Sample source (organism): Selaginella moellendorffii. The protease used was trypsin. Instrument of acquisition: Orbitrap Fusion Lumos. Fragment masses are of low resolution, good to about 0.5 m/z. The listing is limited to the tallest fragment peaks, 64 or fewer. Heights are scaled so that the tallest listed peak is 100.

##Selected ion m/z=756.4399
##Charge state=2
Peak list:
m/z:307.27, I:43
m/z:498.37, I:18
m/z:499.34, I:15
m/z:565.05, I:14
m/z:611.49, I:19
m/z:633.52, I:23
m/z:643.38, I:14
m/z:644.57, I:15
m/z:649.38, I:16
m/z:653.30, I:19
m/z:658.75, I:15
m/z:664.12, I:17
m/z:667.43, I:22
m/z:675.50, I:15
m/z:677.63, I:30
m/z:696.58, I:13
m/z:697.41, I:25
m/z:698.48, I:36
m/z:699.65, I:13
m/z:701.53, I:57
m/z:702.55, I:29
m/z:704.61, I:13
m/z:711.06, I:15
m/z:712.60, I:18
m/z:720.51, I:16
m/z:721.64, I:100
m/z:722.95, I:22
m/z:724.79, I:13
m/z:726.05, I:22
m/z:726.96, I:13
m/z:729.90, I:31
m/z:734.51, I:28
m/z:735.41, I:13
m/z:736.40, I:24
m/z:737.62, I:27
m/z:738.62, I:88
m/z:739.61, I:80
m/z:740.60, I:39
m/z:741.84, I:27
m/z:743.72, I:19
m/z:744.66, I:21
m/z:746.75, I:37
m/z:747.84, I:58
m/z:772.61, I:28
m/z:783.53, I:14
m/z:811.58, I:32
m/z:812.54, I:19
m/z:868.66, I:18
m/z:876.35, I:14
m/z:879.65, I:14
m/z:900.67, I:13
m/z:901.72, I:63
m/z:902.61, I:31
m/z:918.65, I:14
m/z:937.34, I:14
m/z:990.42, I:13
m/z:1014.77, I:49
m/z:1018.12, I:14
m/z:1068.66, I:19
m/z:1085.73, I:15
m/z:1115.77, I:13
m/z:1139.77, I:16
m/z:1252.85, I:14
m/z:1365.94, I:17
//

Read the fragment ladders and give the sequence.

Neutral precursor mass: 1510.865 Da, from m/z 756.4399 at charge 2+.

y ions in order from the C-terminus, measured from water plus a proton (19.018):
y ion 644.57: +625.55 = a gap (residues unknown)
y ion 701.53: +56.96 = G
y ion 772.61: +71.08 = A
y ion 901.72: +129.11 = E
y ion 1014.77: +113.05 = L/I
y ion 1085.73: +70.96 = A
Going from the last y ion to the whole peptide (MH+): 426.14 = a gap (residues unknown)

b ladder as read from the N-terminus, with a proton (1.007) as the base:
b ion 498.37: +497.36 = a gap (residues unknown)
b ion 611.49: +113.12 = L/I
b ion 811.58: +200.09 = possibly A + E, or C + P, or L/I + S, or T + V
b ion 868.66: +57.08 = G
b ion 1068.66: +200.00 = possibly A + E, or C + P, or L/I + S, or T + V
b ion 1139.77: +71.11 = A
b ion 1252.85: +113.08 = L/I
b ion 1365.94: +113.09 = L/I
What remains between the final b ion and the whole peptide (MH+, less water)? 127.92 = K/Q

That gives [426.14]ALEAG[200.00]ALL(K/Q); these steps do not settle the rest. L stands for leucine or isoleucine, which have the same mass.

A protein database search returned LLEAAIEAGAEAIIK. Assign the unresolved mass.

426.14 Da is LLEA, whose residues add up to 426.248.
200.00 Da is AE, whose residues add up to 200.080.
Its calculated mass is 1510.861 Da, and the precursor gives 1510.865.

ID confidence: confident, 99%
Matched peaks:
644.57: y6
701.53: y7 +G
772.61: y8 +A
901.72: y9 +E
1014.77: y10 +I
1085.73: y11 +A
498.37: b5
611.49: b6 +I
811.58: b8 +EA
868.66: b9 +G
1068.66: b11 +AE
1139.77: b12 +A
1252.85: b13 +I
1365.94: b14 +I
712.60: a7
747.84: precursor-H2O 2+
702.55: y7 isotope
812.54: b8 isotope
902.61: y9 isotope